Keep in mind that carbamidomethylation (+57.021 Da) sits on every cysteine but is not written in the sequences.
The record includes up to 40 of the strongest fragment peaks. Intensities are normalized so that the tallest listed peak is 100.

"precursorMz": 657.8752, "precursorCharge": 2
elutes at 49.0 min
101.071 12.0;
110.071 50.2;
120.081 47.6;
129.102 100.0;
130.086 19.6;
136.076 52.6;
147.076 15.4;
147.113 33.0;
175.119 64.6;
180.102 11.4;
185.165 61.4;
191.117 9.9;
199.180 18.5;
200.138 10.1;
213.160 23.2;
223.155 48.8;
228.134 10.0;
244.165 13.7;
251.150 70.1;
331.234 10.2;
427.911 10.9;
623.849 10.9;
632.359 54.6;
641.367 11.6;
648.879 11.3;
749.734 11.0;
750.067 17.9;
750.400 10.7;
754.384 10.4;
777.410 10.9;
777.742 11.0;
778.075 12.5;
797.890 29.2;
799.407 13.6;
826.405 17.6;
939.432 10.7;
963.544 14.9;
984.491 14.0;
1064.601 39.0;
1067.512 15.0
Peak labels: 110.071 -> immonium H, 120.081 -> immonium F, 129.102 -> y1-H2O, 130.086 -> y1-NH3, 147.113 -> y1, 223.155 -> a2, 251.150 -> b2, 331.234 -> y3, 963.544 -> y8, 1064.601 -> y9
Top candidate: HLTKEIFDALK
Chance of being right: 90%
Chemical formula: C61H99N15O17
Monoisotopic mass: 1313.7343 Da
Precursor mass error: +1.1 ppm
Explained intensity: 42%
Backbone bonds with an ion: 4 of 10
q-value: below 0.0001
Stretches of unproven order: H1-L2, K4-D8, A9-L10

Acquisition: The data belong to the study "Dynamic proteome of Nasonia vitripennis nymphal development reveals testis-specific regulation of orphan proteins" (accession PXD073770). The sample originates from Nasonia vitripennis. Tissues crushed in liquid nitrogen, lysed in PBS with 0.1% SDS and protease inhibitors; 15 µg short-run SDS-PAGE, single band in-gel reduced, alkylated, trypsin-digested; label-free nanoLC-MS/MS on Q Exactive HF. The digest was prepared with trypsin. Measured on Q Exactive HF.